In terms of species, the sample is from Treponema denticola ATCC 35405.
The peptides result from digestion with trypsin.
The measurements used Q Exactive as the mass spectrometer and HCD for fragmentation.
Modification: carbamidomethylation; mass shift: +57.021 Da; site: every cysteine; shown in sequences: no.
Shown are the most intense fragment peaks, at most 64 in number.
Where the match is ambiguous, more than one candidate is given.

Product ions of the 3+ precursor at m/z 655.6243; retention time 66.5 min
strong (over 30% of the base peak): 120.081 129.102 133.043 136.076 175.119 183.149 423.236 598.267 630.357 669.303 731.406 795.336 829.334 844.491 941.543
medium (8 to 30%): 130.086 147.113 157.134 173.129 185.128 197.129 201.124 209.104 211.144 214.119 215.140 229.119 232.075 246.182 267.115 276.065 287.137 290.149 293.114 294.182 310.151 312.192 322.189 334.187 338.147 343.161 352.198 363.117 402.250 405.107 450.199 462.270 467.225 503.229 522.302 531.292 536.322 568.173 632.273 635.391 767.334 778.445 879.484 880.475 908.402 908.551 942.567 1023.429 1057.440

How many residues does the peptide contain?
15 residues in total.

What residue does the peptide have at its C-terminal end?
Arginine, written R.

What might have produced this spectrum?
KVCDEYIDLCAMYER (0.99)

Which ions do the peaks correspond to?
immonium C(cam) 133.043
immonium Y 136.076
y1 175.119
b2-NH3 211.144
y2-NH3 287.137
CAM internal 363.117
CDE internal 405.107
y3-NH3 450.199
y3 467.225
b4 503.229
CDEY internal 568.173
y4 598.267
b5 632.273
y5 669.303
b6 795.336
y6 829.334
y8 1057.440

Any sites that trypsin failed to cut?
n = 1; after K1.

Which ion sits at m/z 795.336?
At m/z 795.336 the ion is b6, which denotes the first 6 residues (KVCDEY), charge 1+.

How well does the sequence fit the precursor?
Calc. m/z 655.6232, error +1.7 ppm.

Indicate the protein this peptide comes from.
Carboxylesterase, putative (TDE_0187, Q73RA4), residues 81 to 95.